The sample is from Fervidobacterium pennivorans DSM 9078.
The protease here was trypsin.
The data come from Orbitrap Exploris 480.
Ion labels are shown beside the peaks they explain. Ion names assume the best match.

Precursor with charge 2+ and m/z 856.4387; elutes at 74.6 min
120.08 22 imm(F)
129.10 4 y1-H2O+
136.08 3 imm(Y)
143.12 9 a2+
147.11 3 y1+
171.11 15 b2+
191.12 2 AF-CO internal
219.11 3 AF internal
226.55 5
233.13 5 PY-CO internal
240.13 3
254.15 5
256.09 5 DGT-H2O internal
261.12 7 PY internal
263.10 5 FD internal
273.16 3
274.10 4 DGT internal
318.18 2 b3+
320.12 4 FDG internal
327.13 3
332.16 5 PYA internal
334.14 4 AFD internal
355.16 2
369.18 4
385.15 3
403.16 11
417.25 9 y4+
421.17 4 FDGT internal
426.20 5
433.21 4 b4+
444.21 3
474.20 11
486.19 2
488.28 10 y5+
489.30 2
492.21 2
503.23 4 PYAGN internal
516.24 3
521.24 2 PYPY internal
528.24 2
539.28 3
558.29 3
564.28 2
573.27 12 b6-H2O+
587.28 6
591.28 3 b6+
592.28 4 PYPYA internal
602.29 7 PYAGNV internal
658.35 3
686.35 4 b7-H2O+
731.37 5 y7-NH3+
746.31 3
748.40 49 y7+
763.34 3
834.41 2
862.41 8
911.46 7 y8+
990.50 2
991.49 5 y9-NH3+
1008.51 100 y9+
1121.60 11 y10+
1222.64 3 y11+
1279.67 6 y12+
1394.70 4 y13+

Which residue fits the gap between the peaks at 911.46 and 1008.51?
Difference 97.05, in line with proline (P) (residue mass 97.05).

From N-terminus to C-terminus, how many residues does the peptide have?
It contains 16 residues.

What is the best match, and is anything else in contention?
VAFDGTIPYPYAGNVK
Conf.: very high, 99%

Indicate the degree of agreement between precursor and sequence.
Calculated m/z: 856.4381; error: +0.7 ppm.

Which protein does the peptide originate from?
Periplasmic protein involved in polysaccharide export (Ferpe_0100, H9U9R9), residues 44 to 59.

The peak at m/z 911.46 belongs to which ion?
The signal at m/z 911.46 is annotated y8+: the last 8 residues (YPYAGNVK), charge 1+.